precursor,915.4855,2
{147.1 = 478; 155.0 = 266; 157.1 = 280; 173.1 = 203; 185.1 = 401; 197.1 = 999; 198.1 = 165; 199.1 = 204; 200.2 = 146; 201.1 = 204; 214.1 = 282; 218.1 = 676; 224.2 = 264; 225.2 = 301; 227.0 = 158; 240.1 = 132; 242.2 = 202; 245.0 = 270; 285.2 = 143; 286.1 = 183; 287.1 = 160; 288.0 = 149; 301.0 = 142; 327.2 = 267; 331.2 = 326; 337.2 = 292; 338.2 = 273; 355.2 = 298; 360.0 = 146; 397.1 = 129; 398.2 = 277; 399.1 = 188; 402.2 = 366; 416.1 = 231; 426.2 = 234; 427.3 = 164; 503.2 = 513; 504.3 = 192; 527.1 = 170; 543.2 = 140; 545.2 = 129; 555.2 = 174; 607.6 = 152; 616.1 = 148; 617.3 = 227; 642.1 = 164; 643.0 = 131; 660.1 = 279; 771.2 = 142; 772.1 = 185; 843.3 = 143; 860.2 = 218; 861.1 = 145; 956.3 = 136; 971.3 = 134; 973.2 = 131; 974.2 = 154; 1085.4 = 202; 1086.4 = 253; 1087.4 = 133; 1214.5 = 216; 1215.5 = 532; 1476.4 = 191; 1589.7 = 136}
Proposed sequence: KILAEDEDGNEITALAK
Estimated probability: 0.99
Molecular formula: C78H132N20O30
Calculated monoisotopic mass: 1828.9418 Da
Mass error: +8.0 ppm
Explained intensity: 40%
Backbone bonds with an ion: 12 of 16
Protein match: Putative major head protein (ORF122, F1D1E5)
Observed mass: 1828.956 Da
Specificity: one end was not made by the enzyme
Residues whose order the peaks leave open: K1-I2, D6-G9
Peak identities:
{147.1 = 478 y1; 155.0 = 266 ?; 157.1 = 280 ?; 173.1 = 203 ?; 185.1 = 401 ?; 197.1 = 999 ?; 198.1 = 165 ?; 199.1 = 204 ?; 200.2 = 146 ?; 201.1 = 204 y2-NH3; 214.1 = 282 a2; 218.1 = 676 y2; 224.2 = 264 b2-H2O; 225.2 = 301 b2-NH3; 227.0 = 158 ?; 240.1 = 132 ?; 242.2 = 202 b2; 245.0 = 270 ?; 285.2 = 143 ?; 286.1 = 183 ?; 287.1 = 160 ?; 288.0 = 149 ?; 301.0 = 142 ?; 327.2 = 267 a3; 331.2 = 326 y3; 337.2 = 292 b3-H2O; 338.2 = 273 ?; 355.2 = 298 b3; 360.0 = 146 ?; 397.1 = 129 ?; 398.2 = 277 a4; 399.1 = 188 ?; 402.2 = 366 y4; 416.1 = 231 ?; 426.2 = 234 b4; 427.3 = 164 ?; 503.2 = 513 y5; 504.3 = 192 y5 isotope; 527.1 = 170 ?; 543.2 = 140 b10++; 545.2 = 129 ?; 555.2 = 174 b5; 607.6 = 152 ?; 616.1 = 148 ?; 617.3 = 227 ?; 642.1 = 164 ?; 643.0 = 131 ?; 660.1 = 279 ?; 771.2 = 142 ?; 772.1 = 185 ?; 843.3 = 143 ?; 860.2 = 218 ?; 861.1 = 145 ?; 956.3 = 136 ?; 971.3 = 134 b9; 973.2 = 131 ?; 974.2 = 154 ?; 1085.4 = 202 b10; 1086.4 = 253 ?; 1087.4 = 133 ?; 1214.5 = 216 b11; 1215.5 = 532 ?; 1476.4 = 191 ?; 1589.7 = 136 ?}

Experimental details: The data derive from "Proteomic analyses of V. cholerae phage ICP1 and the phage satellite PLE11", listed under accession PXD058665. Species in the dataset: Vibrio cholerae O1 biovar El Tor str. N16961 and Vibrio phage ICP1_2006_E. Virions purified by micellar extraction, centrifugation and gel filtration; pooled fractions run on SDS-PAGE, lanes cut and trypsin digested in gel; nanoLC C18 140-min gradient, Orbitrap Fusion Lumos data-dependent top-20 MS/MS; PEAKS search. Recorded for this sample: strain: ICP1_2006_Dha_E deltaCRISPR deltacas2-3; material: purified ICP1 virions; genotype: PLE-negative host; treatment: infection with ICP1_2006_Dha_E deltaCRISPR deltacas2-3 at MOI 2.5. Digestion: trypsin. Spectra were acquired by HCD fragmentation; the instrument was Orbitrap Fusion Lumos. Fragment masses are of low resolution, good to about 0.5 m/z.